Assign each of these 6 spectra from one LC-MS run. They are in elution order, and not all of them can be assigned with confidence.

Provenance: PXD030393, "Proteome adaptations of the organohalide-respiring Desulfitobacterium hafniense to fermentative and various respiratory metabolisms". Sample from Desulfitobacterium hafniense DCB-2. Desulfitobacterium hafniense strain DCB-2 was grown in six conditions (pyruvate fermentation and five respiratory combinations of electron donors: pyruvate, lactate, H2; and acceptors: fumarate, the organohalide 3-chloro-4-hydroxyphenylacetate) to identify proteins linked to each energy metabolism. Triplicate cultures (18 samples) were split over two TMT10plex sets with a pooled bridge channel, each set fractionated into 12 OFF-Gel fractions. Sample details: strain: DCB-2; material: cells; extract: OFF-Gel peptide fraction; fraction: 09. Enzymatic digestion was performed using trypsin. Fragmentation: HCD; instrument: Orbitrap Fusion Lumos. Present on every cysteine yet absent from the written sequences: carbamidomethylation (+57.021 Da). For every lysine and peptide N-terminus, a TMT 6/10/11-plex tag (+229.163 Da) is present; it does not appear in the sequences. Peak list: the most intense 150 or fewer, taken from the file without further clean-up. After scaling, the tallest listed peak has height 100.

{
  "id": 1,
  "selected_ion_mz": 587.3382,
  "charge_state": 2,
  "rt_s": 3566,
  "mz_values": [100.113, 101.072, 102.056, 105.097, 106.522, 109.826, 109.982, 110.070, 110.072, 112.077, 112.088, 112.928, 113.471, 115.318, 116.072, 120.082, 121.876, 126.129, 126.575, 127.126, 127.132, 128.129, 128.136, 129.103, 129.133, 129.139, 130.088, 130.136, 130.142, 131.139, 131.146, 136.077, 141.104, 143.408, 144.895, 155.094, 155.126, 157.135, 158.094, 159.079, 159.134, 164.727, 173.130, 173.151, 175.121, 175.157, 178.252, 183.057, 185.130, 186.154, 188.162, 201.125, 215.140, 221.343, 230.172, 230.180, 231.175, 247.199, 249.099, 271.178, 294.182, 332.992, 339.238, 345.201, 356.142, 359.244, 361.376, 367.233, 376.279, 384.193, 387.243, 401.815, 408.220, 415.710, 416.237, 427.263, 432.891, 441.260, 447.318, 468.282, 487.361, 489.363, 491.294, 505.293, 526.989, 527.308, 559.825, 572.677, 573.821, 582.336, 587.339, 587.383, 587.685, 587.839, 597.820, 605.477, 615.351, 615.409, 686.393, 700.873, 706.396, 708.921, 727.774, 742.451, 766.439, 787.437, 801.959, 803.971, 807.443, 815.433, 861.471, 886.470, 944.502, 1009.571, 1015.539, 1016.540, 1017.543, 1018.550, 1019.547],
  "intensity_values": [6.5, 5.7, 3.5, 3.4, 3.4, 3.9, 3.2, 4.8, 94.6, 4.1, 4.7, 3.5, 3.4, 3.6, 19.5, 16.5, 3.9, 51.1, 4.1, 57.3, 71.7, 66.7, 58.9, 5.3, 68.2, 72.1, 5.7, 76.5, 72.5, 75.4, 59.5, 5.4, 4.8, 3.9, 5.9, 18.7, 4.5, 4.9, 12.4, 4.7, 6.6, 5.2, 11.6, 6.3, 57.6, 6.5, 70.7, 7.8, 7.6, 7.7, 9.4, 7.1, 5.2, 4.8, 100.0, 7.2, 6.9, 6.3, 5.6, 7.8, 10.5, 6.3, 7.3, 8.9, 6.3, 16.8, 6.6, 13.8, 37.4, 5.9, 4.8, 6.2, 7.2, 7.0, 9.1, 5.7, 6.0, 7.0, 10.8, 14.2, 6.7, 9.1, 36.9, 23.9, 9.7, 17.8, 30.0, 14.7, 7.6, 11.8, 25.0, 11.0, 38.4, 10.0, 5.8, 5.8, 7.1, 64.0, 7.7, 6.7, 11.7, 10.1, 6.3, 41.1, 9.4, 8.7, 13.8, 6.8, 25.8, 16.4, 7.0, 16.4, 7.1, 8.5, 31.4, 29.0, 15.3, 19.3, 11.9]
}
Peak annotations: 230.172 cleaved tag, 110.072 Imm-H, 130.136 reporter ion, 131.139 reporter ion, 130.142 reporter ion, 129.139 reporter ion, 127.132 reporter ion, 129.133 reporter ion, 128.129 reporter ion, 131.146 reporter ion, 128.136 reporter ion, 175.121 y1, 127.126 reporter ion, 126.129 reporter ion, 807.443 y7, 587.339 parent++, 359.244 y3, 120.082 Imm-F, 886.470 b6, 815.433 b5, 468.282 b2, 367.233 b1, 158.094 y1-NH3, 706.396 y6, 587.839 parent++ isotope, 787.437 a5, 271.178 y2-NH3, 686.393 b4, 339.238 a1, 408.220 b5++, 615.351 b3, 231.175 cleaved tag isotope, 112.088 Imm-R-NH3, 102.056 Imm-E
Putative peptide: HTFAEAIR (confidence 99%)
Mods: only the fixed ones
Elemental formula: C50[13C]4H85N14[15N]O14
Observed mass: 1172.662 Da
Order not fixed by the main ion series: none

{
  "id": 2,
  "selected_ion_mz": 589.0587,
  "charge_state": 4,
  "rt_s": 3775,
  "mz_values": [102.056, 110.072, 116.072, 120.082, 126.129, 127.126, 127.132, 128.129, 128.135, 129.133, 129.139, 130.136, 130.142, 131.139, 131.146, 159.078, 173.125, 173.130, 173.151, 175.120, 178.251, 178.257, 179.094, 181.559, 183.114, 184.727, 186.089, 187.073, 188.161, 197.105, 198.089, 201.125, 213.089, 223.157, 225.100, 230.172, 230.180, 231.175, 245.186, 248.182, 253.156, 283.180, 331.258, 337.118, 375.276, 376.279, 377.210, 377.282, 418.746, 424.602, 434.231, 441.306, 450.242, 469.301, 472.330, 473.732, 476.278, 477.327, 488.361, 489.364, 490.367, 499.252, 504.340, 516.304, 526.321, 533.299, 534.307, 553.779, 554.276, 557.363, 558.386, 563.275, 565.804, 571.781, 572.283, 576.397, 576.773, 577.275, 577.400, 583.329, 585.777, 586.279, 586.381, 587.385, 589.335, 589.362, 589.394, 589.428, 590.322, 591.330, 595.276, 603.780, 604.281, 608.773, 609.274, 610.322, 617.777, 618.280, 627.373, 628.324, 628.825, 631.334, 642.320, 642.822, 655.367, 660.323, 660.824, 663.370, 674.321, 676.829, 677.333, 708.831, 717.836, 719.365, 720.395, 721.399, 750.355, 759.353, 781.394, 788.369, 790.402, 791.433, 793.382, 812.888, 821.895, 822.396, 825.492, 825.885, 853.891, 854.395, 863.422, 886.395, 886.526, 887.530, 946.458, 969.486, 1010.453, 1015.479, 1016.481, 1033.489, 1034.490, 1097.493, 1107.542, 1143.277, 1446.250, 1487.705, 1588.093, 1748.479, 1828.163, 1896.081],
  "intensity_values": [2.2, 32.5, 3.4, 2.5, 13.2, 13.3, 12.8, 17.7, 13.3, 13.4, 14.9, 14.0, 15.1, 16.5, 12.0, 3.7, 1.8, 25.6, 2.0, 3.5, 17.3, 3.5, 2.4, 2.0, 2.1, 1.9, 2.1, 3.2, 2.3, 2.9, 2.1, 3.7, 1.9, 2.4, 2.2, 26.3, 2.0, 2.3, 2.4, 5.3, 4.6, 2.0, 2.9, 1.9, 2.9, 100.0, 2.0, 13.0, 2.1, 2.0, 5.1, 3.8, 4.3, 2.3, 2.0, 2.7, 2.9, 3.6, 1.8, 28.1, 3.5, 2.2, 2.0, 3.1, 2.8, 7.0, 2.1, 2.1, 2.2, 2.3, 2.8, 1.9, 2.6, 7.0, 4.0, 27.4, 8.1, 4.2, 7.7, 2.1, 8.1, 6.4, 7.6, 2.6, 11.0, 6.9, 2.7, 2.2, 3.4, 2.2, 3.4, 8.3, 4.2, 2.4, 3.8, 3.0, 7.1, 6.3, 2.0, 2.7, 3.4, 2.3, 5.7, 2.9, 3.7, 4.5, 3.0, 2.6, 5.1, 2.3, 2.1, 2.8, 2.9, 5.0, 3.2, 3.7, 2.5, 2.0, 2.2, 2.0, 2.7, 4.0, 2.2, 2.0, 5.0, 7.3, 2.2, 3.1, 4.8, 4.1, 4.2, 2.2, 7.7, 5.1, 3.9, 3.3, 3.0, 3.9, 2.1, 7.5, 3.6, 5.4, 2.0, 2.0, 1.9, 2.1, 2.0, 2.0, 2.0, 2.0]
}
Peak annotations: 376.279 y1, 110.072 Imm-H, 489.364 y2, 576.397 y3, 230.172 cleaved tag, 173.130 IS-CO internal, 128.129 reporter ion, 131.139 reporter ion, 130.142 reporter ion, 129.139 reporter ion, 130.136 reporter ion, 129.133 reporter ion, 127.126 reporter ion, 128.135 reporter ion, 126.129 reporter ion, 377.282 y1 isotope, 127.132 reporter ion, 131.146 reporter ion, 577.400 y3 isotope, 1033.489 b8-CH4SO, 617.777 b9++, 533.299 b3, 618.280 b9++ isotope, 1097.493 b8, 434.231 b2, 674.321 b10++, 719.365 b5, 853.891 b15++, 854.395 b15++ isotope, 946.458 b7-CH4SO, 201.125 IS internal, 159.078 TG internal, 655.367 b5-CH4SO, 1034.490 b8-CH4SO isotope, 490.367 y2 isotope, 187.073 GE internal, 1010.453 b7, 197.105 SH-CO internal, 717.836 b11++, 558.386 y3-H2O, 708.831 b11-H2O++, 526.321 b4-CH4SO, 608.773 b9-H2O++, 245.186 y2++, 469.301 b3-CH4SO, 231.175 cleaved tag isotope, 225.100 SH internal, 102.056 Imm-E, 183.114 IS-H2O internal, 186.089 GGA internal, 534.307 b3 isotope, 377.210 b1, 759.353 b12-H2O++
Putative peptide: M(ox)GVGEQM(diox)SHISTGGGASLK (confidence 85%)
Mods: oxidation on M1 and dioxidation on M7
Elemental formula: C91[13C]8H167N25[15N]2O34S2
Observed mass: 2352.206 Da
Order not fixed by the main ion series: G4-E5, Q6-M7, T12-G15

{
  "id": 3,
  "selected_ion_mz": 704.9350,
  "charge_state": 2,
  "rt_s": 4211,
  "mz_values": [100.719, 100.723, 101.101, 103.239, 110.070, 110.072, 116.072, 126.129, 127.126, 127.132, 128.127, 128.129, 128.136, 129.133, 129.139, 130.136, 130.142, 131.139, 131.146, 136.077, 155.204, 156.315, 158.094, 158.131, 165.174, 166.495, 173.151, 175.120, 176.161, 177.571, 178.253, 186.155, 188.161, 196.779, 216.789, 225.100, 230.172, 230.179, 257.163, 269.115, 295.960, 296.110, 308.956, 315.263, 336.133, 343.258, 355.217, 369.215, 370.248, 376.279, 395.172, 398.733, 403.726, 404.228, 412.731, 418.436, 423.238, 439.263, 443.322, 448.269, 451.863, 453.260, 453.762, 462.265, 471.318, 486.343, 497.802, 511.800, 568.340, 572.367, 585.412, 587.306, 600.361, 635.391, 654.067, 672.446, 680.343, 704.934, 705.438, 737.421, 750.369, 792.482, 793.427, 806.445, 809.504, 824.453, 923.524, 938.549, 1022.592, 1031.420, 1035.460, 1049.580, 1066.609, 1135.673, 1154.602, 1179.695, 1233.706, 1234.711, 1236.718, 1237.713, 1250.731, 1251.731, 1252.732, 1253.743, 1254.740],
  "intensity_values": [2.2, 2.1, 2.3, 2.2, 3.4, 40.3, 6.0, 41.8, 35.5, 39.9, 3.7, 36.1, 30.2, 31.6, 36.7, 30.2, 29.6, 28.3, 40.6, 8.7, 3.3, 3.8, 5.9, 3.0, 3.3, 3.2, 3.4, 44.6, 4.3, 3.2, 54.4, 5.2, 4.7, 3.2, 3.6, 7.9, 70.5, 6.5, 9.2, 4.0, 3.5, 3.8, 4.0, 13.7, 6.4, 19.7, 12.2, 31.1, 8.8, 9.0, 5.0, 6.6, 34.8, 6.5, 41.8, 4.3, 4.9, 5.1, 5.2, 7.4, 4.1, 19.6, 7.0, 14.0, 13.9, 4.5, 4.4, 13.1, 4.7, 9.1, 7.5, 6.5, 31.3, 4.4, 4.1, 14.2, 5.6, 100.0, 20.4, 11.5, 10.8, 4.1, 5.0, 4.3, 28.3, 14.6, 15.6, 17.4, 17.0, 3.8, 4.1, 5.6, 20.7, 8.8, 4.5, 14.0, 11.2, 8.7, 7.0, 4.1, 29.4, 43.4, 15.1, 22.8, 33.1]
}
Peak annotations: 704.934 parent++, 230.172 cleaved tag, 175.120 y1, 412.731 b5++, 126.129 reporter ion, 131.146 reporter ion, 110.072 Imm-H, 127.132 reporter ion, 129.139 reporter ion, 128.129 reporter ion, 127.126 reporter ion, 403.726 b5-H2O++, 129.133 reporter ion, 600.361 b3, 130.136 reporter ion, 128.136 reporter ion, 130.142 reporter ion, 131.139 reporter ion, 809.504 y7, 1066.609 y9, 705.438 parent++ isotope, 343.258 b1, 453.260 b6-H2O++, 938.549 y8, 1022.592 b7, 923.524 b6, 824.453 b5, 672.446 y6, 462.265 b6++, 471.318 b2, 315.263 a1, 511.800 b7++, 737.421 b4, 257.163 y2-NH3, 572.367 a3, 370.248 y3-NH3, 1135.673 b8, 225.100 HS internal, 585.412 y5, 453.762 b6-H2O++ isotope, 404.228 b5-H2O++ isotope, 158.094 y1-NH3, 1049.580 y9-NH3, 443.322 a2, 395.172 QEH internal, 423.238 HSVV internal, 568.340 b8++, 486.343 y4, 806.445 b5-H2O, 792.482 y7-NH3, 128.127 reporter ion
Putative peptide: LQEHSVVLVR (confidence 99%)
Mods: only the fixed ones
Elemental formula: C60[13C]4H110N17[15N]O17
Observed mass: 1407.855 Da
Order not fixed by the main ion series: none

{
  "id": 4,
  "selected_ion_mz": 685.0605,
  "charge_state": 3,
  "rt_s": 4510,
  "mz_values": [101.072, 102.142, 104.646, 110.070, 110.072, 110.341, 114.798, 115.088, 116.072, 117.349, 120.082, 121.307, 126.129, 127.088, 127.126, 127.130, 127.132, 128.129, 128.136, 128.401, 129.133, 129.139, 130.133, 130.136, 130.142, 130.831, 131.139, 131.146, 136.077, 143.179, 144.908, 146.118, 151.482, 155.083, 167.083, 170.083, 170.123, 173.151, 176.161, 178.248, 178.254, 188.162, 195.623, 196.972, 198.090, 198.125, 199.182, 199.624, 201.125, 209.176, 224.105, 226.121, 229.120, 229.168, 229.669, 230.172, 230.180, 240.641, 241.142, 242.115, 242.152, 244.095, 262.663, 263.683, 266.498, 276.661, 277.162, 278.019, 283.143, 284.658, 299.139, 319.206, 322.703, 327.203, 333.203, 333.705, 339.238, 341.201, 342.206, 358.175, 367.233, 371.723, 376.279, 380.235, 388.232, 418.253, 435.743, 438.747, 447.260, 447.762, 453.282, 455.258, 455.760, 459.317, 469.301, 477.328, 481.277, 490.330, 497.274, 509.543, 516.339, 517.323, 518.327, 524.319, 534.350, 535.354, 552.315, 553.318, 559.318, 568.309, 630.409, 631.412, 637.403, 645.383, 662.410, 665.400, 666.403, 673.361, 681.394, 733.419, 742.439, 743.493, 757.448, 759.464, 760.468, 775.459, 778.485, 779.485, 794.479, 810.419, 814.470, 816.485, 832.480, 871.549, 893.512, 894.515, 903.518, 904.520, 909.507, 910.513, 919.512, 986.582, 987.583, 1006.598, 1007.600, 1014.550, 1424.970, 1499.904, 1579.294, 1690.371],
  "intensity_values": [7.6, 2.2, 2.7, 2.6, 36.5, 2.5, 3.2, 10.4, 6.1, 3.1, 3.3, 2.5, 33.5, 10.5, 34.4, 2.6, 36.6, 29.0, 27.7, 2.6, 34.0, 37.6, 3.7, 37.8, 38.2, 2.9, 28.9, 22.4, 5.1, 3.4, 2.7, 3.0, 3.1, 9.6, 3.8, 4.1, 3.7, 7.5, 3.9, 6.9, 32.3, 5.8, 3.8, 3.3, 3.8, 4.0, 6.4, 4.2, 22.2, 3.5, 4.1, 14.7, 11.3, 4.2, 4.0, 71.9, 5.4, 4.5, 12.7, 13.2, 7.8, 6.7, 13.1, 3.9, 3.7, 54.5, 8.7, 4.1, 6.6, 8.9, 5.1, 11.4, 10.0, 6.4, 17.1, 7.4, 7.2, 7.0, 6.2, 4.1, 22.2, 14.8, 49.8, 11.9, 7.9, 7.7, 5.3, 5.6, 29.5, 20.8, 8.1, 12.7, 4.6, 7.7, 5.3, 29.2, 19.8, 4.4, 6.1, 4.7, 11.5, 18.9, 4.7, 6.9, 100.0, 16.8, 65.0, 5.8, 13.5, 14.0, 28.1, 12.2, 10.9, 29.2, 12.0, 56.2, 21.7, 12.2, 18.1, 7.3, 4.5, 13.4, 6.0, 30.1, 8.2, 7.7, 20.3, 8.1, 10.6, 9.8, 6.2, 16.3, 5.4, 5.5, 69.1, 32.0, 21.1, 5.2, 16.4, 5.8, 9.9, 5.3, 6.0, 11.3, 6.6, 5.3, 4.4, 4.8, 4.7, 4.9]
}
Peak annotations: 534.350 y3, 230.172 cleaved tag, 893.512 b6, 552.315 b3, 665.400 b4, 276.661 b3++, 376.279 y1, 130.142 reporter ion, 130.136 reporter ion, 129.139 reporter ion, 127.132 reporter ion, 110.072 Imm-H, 127.126 reporter ion, 129.133 reporter ion, 126.129 reporter ion, 894.515 b6 isotope, 447.260 b6++, 477.328 y2, 645.383 y4-NH3, 128.129 reporter ion, 131.139 reporter ion, 128.136 reporter ion, 131.146 reporter ion, 367.233 b1, 201.125 ID-CO internal, 666.403 b4 isotope, 447.762 b6++ isotope, 778.485 b5, 481.277 b2, 517.323 y3-NH3, 333.203 b4++, 535.354 y3 isotope, 559.318 b8-NH3++, 242.115 P(ox)Q internal, 241.142 b2++, 662.410 y4, 516.339 y3-H2O, 229.120 ID internal, 1006.598 b7, 637.403 a4, 322.703 y4-H2O++, 919.512 y7, 277.162 b3++ isotope, 779.485 b5 isotope, 453.282 a2, 388.232 y5++, 242.152 LQ internal, 459.317 y2-H2O, 775.459 y5, 101.072 Imm-Q, 333.705 b4++ isotope, 339.238 a1, 524.319 a3, 1007.600 b7 isotope, 342.206 LID internal, 814.470 y6-H2O, 757.448 y5-H2O, 553.318 b3 isotope, 438.747 b6-NH3++, 832.480 y6, 299.139 GP(ox)Q internal, 518.327 y3-NH3 isotope, 130.133 reporter ion, 127.130 reporter ion
Putative peptide: HNALIDLQSGP(ox)QGTK (confidence 50%)
Observed mass: 2052.160 Da

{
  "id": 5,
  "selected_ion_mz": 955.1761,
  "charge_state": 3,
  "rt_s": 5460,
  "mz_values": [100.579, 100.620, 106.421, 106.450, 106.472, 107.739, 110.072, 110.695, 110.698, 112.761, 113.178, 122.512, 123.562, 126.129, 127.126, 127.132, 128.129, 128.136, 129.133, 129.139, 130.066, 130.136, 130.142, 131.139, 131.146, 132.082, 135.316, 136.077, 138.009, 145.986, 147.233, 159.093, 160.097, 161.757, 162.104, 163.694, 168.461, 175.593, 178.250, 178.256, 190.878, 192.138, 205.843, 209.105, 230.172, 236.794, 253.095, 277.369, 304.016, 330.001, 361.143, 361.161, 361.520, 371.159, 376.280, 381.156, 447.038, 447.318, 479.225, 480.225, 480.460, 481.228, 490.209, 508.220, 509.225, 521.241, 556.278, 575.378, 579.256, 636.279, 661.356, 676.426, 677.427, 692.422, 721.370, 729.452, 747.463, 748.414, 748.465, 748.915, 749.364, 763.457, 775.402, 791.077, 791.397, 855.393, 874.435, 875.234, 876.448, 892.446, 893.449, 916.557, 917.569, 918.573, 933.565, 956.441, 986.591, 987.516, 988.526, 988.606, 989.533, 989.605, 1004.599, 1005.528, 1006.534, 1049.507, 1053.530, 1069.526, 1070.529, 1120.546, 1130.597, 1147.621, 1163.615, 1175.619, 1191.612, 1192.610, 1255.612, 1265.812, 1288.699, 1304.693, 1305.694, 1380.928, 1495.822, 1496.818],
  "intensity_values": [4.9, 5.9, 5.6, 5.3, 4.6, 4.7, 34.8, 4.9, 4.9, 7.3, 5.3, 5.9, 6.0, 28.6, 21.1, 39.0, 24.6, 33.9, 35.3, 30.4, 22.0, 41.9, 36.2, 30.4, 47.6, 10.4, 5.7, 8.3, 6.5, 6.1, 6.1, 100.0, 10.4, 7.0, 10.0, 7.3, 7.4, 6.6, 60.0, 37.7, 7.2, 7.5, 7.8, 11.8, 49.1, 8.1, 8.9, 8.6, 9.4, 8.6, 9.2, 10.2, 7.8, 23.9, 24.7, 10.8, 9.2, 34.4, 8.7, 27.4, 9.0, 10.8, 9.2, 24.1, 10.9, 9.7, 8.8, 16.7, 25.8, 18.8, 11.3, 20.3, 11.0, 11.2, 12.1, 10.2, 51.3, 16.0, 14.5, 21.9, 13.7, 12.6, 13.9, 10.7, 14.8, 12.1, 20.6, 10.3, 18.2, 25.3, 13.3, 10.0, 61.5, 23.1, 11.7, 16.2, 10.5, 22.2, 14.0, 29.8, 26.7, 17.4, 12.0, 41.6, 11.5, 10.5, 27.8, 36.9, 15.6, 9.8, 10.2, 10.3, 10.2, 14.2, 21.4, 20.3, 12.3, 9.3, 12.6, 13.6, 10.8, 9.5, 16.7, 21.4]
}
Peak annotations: 159.093 Imm-W, 917.569 y7, 747.463 y5, 230.172 cleaved tag, 131.146 reporter ion, 130.136 reporter ion, 127.132 reporter ion, 1069.526 b7, 130.142 reporter ion, 129.133 reporter ion, 110.072 Imm-H, 447.318 y2, 128.136 reporter ion, 129.139 reporter ion, 131.139 reporter ion, 988.606 y8, 126.129 reporter ion, 579.256 PGTDHA internal, 376.280 y1, 128.129 reporter ion, 508.220 PGTDH internal, 371.159 PGTD internal, 918.573 y7 isotope, 748.915 y13++ isotope, 1496.818 y13 isotope, 127.126 reporter ion, 676.426 y4, 989.605 y8 isotope, 1495.822 y13, 575.378 y3, 748.414 y13++, 1070.529 b7 isotope, 748.465 y5 isotope, 1255.612 b8, 855.393 b5, 677.427 y4 isotope, 509.225 PGTDH internal isotope, 381.156 DHAG internal, 160.097 Imm-W isotope, 1163.615 y20-NH3++, 729.452 y5-H2O, 136.077 Imm-Y
Putative peptide: M(diox)QGYNTLWLPGTDHAGIATQAK (confidence 90%)
Mods: dioxidation on M1
Elemental formula: C121[13C]8H201N31[15N]2O38S
Observed mass: 2862.506 Da
Order not fixed by the main ion series: M1-N5, T6-L7, P10-H14, G16-I17

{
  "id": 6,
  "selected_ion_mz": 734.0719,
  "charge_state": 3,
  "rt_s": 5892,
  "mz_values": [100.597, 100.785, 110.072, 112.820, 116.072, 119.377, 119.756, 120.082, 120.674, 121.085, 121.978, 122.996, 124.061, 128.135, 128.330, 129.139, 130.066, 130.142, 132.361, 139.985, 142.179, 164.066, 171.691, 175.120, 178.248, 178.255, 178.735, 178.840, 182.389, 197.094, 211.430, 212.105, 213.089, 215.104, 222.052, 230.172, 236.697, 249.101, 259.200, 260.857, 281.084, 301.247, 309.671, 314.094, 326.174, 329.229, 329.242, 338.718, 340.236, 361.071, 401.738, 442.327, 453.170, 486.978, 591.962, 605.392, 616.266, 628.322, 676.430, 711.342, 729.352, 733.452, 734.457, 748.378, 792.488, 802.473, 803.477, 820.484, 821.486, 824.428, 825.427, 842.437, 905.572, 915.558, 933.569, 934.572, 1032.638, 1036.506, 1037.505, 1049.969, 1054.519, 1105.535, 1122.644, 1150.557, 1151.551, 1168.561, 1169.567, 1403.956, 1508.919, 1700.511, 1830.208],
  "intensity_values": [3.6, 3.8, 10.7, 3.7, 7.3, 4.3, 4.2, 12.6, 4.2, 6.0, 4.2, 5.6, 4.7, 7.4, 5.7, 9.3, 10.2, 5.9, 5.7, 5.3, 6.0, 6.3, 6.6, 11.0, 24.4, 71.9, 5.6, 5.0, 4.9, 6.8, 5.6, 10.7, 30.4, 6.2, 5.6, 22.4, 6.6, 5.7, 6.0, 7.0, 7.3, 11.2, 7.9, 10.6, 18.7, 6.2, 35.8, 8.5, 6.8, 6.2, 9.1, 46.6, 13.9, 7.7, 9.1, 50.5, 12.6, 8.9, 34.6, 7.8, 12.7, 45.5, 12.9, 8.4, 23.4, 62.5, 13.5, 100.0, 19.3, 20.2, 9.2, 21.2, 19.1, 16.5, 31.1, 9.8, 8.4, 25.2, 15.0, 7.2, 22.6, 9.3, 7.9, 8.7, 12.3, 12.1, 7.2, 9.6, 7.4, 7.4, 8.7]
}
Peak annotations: 820.484 b6, 802.473 b6-H2O, 605.392 b3, 442.327 b2, 329.242 b1, 676.430 b4, 933.569 b7, 213.089 PD internal, 1036.506 y8-H2O, 792.488 a6, 1054.519 y8, 230.172 cleaved tag, 842.437 y6, 821.486 b6 isotope, 905.572 a7, 326.174 PDI internal, 915.558 b7-H2O, 1037.505 y8-H2O isotope, 803.477 b6-H2O isotope, 729.352 y5, 616.266 y4, 1151.551 y9-H2O isotope, 1168.561 y9, 301.247 a1, 175.120 y1, 212.105 NP internal, 110.072 Imm-H, 314.094 H(ox)C internal, 934.572 b7 isotope, 129.139 reporter ion, 1150.557 y9-H2O, 1032.638 b8, 128.135 reporter ion, 1169.567 y9 isotope, 130.142 reporter ion
Putative peptide: VIYAGSLVNPDILQH(ox)CR (confidence 75%)
Observed mass: 2199.194 Da